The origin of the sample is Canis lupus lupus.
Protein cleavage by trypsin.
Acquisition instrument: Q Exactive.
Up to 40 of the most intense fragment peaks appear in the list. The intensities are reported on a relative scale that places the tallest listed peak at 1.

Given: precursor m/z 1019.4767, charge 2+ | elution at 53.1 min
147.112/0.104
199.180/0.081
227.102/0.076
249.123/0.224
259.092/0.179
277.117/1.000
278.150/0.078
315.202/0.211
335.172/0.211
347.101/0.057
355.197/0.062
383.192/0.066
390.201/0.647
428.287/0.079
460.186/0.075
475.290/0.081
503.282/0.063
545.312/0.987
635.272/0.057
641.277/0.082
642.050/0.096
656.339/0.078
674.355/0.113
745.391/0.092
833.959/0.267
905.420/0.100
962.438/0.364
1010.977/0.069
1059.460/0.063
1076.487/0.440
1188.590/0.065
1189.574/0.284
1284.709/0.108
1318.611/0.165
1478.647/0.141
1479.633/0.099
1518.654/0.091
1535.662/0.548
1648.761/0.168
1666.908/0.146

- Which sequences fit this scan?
  FELLGC(+57.02)ELNGC(+57.02)AEPLGMK - confident, 99%

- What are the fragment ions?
  147.112: y1 | 278.150: y2 | 335.172: y3 | 545.312: y5 | 674.355: y6 | 745.391: y7 | 905.420: y8 | 962.438: y9 | 1076.487: y10 | 1189.574: y11 | 1318.611: y12 | 1478.647: y13 | 1535.662: y14 | 1648.761: y15 | 277.117: b2 | 390.201: b3 | 503.282: b4 | 656.339: y6-H2O | 1518.654: y14-NH3 | 1059.460: b9-NH3 | 249.123: a2 | 475.290: a4 | 1010.977: precursor-NH3^2+ | 227.102: int(EP) | 347.101: int(GC(+57.02)E) | 460.186: int(LGC(+57.02)E)

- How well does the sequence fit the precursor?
  That is an error of +0.9 ppm, since the calculated m/z is 1019.4758.